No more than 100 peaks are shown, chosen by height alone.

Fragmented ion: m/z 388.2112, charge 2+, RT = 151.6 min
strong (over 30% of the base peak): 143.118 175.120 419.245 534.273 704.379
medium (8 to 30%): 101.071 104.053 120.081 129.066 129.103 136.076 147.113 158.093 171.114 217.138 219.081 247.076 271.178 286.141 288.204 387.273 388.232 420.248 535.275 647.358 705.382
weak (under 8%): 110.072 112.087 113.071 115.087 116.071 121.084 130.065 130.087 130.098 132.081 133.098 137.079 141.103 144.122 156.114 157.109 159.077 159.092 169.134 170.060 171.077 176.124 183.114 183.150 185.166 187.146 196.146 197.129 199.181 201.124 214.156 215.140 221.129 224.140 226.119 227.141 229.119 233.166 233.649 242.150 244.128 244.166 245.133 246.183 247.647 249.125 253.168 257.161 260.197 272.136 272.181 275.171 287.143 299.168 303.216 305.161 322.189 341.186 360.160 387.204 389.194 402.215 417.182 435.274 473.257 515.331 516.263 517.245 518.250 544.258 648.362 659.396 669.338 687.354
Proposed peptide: AGLDMLR
Reliability: 99%
PTMs: none | Monoisotopic mass: 774.4058 Da | Intensity explained: 73% | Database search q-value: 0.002
Fragment annotation:
y1+	175.12
y2+	288.20
y3+	419.25
y4+	534.27
y5+	647.36
y6+	704.38
b2+	129.07
b3+	242.15
y1-H2O+	157.11
y1-NH3+	158.09
y2-NH3+	271.18
y3-NH3+	402.22
y4-H2O+	516.26
y4-NH3+	517.25
y6-NH3+	687.35
b3-H2O+	224.14
a2+	101.07
a3+	214.16
int GL-CO	143.12
int GL	171.11
int LD-CO	201.12
int ML-CO	217.14
int DM-CO	219.08
int LD	229.12
int ML	245.13
int DM	247.08
int GLD	286.14
int LDM	360.16
int GLDM	417.18
imm. M	104.05
imm. R-NH3	112.09
int GL-CO M+1	144.12
y1+ M+1	176.12
y2-NH3+ M+1	272.18
int GLD M+1	287.14
y3+ M+1	420.25
y4-NH3+ M+1	518.25
y4+ M+1	535.28
y5+ M+1	648.36
y6+ M+1	705.38

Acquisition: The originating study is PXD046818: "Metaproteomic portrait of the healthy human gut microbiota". Experimental condition: organism: human gut metagenome; material: feces; clinical group: healthy. The peptides come from proteins digested with trypsin. Data were collected with HCD fragmentation on orbitrap.